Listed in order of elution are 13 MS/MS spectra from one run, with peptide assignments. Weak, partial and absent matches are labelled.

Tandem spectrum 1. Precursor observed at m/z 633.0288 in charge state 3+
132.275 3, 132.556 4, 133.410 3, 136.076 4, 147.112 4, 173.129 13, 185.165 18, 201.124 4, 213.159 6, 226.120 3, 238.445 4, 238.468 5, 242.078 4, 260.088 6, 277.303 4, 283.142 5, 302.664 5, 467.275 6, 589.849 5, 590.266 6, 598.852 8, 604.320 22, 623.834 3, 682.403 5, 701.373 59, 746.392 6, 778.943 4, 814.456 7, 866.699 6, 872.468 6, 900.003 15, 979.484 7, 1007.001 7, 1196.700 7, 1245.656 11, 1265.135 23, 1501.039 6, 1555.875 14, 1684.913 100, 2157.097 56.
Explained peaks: {"173.129": "internal-TV-CO", "185.165": "a2", "201.124": "internal-TV", "213.159": "b2", "302.664": "y5++", "589.849": "b10-H2O++", "598.852": "b10++", "604.320": "y5", "701.373": "y6", "814.456": "y7", "1196.700": "b10", "1555.875": "y13", "1684.913": "y14"}
Proposed peptide: VIEQTVREKLPPGFQR
Chance of being right: 0.90
Precursor mass error: +3.4 ppm | Share of listed intensity explained: 55% | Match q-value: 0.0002

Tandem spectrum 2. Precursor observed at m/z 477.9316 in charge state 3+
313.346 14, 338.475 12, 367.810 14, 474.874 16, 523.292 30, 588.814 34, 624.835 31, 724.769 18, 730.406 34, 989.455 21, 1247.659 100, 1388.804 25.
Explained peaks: {"523.292": "y10++", "588.814": "y11++", "1247.659": "y12"}
Proposed peptide: ALAMFGGRPAAELK
Chance of being right: 0.60
Alternative assignments: something unlisted (0.40)

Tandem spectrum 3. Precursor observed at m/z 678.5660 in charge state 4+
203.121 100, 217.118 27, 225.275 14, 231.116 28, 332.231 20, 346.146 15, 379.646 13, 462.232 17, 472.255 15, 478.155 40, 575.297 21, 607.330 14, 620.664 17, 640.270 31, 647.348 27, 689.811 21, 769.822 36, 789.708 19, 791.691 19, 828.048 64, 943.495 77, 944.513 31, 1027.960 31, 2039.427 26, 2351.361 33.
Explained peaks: {"203.121": "a2", "231.116": "b2", "332.231": "y3", "346.146": "b3", "472.255": "y8++", "647.348": "y5", "943.495": "y8"}
Proposed peptide: MVDALQFHEEHGDVC[+57.0215]PAQWEKGK
Chance of being right: 0.60
Alternative assignments: something unlisted (0.40)

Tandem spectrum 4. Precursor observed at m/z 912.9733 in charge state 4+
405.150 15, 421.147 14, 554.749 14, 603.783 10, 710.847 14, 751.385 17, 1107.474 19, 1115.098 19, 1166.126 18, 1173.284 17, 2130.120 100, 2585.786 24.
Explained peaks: {"603.783": "b10++", "710.847": "b12++", "751.385": "b13-H2O++", "1115.098": "y20++", "1173.284": "y31+++", "2130.120": "y19"}
Proposed peptide: MFEQRVNSDVLTVSTVNSQDQVTQKPLRDSVK
Chance of being right: 0.60
Alternative assignments: something unlisted (0.40)

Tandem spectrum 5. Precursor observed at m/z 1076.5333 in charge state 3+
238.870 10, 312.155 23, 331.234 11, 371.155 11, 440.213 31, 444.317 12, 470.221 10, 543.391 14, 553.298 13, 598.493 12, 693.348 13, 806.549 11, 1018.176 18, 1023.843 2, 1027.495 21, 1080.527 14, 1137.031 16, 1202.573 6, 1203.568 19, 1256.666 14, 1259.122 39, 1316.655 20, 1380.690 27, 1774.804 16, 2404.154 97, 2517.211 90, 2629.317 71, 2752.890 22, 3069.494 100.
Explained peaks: {"312.155": "internal-PDV", "331.234": "y3", "371.155": "b4", "440.213": "internal-PDVQ", "444.317": "y4", "470.221": "b5", "543.391": "y5", "553.298": "internal-PDVQL", "693.348": "b7-H2O", "1023.843": "y27+++", "1137.031": "y20++", "1202.573": "y21++", "1256.666": "y11", "1259.122": "y22++", "2404.154": "y21", "2517.211": "y22", "3069.494": "y27"}
Proposed peptide: SAPDVQLLMNDSQNDQSKQNDQIDVLLAK
Chance of being right: 0.90
Precursor mass error: +0.2 ppm | Share of listed intensity explained: 66% | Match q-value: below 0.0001

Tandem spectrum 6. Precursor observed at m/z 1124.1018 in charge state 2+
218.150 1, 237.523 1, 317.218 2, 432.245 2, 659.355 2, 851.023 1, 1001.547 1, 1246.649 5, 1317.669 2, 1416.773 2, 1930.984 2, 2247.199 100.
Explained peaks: {"218.150": "y2", "317.218": "y3", "432.245": "y4", "659.355": "b13++", "1001.547": "y11", "1246.649": "b12", "1317.669": "b13", "1416.773": "b14", "1930.984": "b20", "2247.199": "parent"}
Proposed peptide: LFGSIGTRDIADAVTAAGVDVAK
Chance of being right: 0.90
Precursor mass error: -0.7 ppm | Share of listed intensity explained: 98% | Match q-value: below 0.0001

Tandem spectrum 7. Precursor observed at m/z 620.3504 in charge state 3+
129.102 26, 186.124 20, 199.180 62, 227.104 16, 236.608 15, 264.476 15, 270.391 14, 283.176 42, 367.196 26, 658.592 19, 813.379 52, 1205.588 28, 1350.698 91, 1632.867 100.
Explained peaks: {"129.102": "y1-H2O", "186.124": "y2-H2O", "199.180": "a2", "283.176": "internal-PGK", "367.196": "y3", "813.379": "y7", "1350.698": "y12", "1632.867": "y15"}
Proposed peptide: LLPGKPVEVIDSMLYGK
Chance of being right: 0.90
Precursor mass error: +1.1 ppm | Share of listed intensity explained: 80% | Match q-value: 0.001

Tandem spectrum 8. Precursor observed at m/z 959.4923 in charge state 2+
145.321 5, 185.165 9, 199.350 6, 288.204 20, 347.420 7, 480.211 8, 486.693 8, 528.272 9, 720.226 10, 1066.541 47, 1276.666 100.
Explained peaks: {"185.165": "a2", "288.204": "y2", "528.272": "b5", "1066.541": "y9", "1276.666": "y11"}
Proposed peptide: LVAEDNPISAMQVFDLR
Chance of being right: 0.90
Precursor mass error: +1.8 ppm | Share of listed intensity explained: 80% | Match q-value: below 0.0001

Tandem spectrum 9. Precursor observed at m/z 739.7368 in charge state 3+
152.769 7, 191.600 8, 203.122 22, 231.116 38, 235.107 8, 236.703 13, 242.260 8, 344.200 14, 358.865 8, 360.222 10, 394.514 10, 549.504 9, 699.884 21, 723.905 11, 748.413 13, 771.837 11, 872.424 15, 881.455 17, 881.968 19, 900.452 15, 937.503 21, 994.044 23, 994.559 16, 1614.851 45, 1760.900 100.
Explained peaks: {"203.122": "a2", "231.116": "b2", "344.200": "b3", "360.222": "y4", "699.884": "y13++", "937.503": "y17++", "994.044": "y18++", "1760.900": "y16"}
Proposed peptide: VMLLFTNPTDVERIVEGGVK
Chance of being right: 0.90
Precursor mass error: +0.5 ppm | Share of listed intensity explained: 52% | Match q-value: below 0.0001

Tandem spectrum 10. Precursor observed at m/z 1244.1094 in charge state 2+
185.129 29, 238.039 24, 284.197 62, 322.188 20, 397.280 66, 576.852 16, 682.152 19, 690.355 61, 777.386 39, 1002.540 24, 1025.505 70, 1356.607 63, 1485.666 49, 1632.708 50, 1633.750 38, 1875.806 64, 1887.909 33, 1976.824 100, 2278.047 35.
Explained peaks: {"185.129": "b2", "284.197": "b3", "322.188": "y2", "397.280": "b4", "690.355": "y6", "777.386": "y7", "1002.540": "b9", "1025.505": "y9", "1356.607": "y12", "1485.666": "y13", "1632.708": "y14"}
Proposed peptide: IAVLITDEFEDSEFTSPAAEFR
Chance of being right: 0.90
Precursor mass error: +7.6 ppm | Share of listed intensity explained: 62% | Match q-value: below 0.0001

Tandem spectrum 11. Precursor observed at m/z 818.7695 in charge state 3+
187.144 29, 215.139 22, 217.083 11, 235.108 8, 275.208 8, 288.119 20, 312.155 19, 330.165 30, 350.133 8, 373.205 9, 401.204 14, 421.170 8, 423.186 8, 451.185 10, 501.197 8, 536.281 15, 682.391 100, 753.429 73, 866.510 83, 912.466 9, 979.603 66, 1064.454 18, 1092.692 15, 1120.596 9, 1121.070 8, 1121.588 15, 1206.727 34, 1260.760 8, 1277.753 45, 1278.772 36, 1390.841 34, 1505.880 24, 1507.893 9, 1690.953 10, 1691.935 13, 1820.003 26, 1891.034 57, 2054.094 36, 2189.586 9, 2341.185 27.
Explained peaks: {"187.144": "a2", "215.139": "b2", "217.083": "internal-TD", "235.108": "internal-AY", "275.208": "y2", "288.119": "internal-TDA", "312.155": "b3-H2O", "330.165": "b3", "350.133": "internal-DAY", "373.205": "a4", "401.204": "b4", "421.170": "internal-DAYA", "451.185": "internal-TDAY", "682.391": "y5", "753.429": "y6", "866.510": "y7", "979.603": "y8", "1064.454": "b10", "1092.692": "y9", "1120.596": "y20++", "1206.727": "y10", "1277.753": "y11", "1390.841": "y12", "1505.880": "y13", "1690.953": "y15", "1820.003": "y16", "1891.034": "y17", "2054.094": "y18", "2341.185": "y21"}
Proposed peptide: ITDAYAENADIANLLLAPYFKK
Chance of being right: 0.99
Precursor mass error: +1.0 ppm | Share of listed intensity explained: 86% | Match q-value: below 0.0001

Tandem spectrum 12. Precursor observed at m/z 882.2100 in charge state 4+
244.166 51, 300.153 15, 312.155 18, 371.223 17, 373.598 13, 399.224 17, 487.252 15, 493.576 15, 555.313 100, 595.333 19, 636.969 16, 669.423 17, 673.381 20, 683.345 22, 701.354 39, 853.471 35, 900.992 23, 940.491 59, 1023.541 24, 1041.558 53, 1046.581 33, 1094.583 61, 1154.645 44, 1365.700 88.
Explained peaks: {"244.166": "y2", "312.155": "internal-PVD", "555.313": "y5", "683.345": "b7-H2O", "701.354": "b7", "853.471": "y8", "1023.541": "y10-H2O", "1041.558": "y10", "1154.645": "y11"}
Proposed peptide: TIATENAPAAIGPYVQGVDLGSM[+15.9949]VITSGQIPVDPK
Chance of being right: 0.60
Alternative assignments: something unlisted (0.40)

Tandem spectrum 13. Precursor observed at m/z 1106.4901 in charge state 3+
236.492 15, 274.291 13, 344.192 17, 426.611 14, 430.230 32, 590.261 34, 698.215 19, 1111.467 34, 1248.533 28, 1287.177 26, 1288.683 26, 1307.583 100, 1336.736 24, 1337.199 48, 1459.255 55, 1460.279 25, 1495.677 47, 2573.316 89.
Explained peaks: {"430.230": "y4", "590.261": "y5", "1111.467": "y10", "1248.533": "b10", "1307.583": "y12", "1495.677": "y14"}
Proposed peptide: TLEGWGYDYYVFDNVTSPVSTMMAC[+57.0215]PEGK
Chance of being right: 0.60
Alternative assignments: something unlisted (0.40)

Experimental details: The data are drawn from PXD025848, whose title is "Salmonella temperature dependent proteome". Origin (species): Salmonella enterica subsp. enterica serovar Typhimurium str. 14028S. Sample conditions: strain: 14028s (NCTC 12023); genotype: wild type; material: whole cell lysate; treatment: growth temperature 20 °C; medium: LB medium. Proteins were subjected to digestion with trypsin. Instrument used: Q Exactive.